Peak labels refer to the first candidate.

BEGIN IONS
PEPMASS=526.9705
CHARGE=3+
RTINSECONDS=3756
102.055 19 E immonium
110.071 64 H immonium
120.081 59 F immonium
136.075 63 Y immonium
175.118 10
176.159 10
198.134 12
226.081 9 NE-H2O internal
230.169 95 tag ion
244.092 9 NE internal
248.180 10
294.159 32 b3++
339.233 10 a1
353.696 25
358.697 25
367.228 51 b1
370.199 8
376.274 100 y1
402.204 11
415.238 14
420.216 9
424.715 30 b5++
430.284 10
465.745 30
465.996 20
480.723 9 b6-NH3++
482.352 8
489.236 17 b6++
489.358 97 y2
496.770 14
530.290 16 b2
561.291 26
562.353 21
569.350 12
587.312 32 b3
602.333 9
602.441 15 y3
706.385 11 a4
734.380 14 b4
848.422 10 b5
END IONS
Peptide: [+229.1629]-HYGFNEILK[+229.1629]
Probability correct: 0.99
PTMs: a TMT 6/10/11-plex tag on the N-terminus and a TMT 6/10/11-plex tag on K9; Elemental formula: C69[13C]8H117N15[15N]2O18; Precursor error: -4.7 ppm; Bond coverage: 8 of 8; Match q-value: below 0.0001; Protein: TBC1 domain family member 15 (Tbc1d15, Q9CXF4); Protein positions: 564-572; Neutral mass: 1577.890 Da; Order not fixed by the main ion series: none

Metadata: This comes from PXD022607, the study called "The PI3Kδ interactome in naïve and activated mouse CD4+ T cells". Organism(s): Mus musculus. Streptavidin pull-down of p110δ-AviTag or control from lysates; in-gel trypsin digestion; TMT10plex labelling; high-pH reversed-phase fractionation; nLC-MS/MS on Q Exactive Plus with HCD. Conditions of this sample: material: CD4+ T cell blasts; extract: streptavidin affinity purification; mixed: p110δ-AviTag vs control pull-down, unstimulated vs TCR-stimulated. Protein cleavage by trypsin. Instrument = Q Exactive Plus; fragmentation = HCD.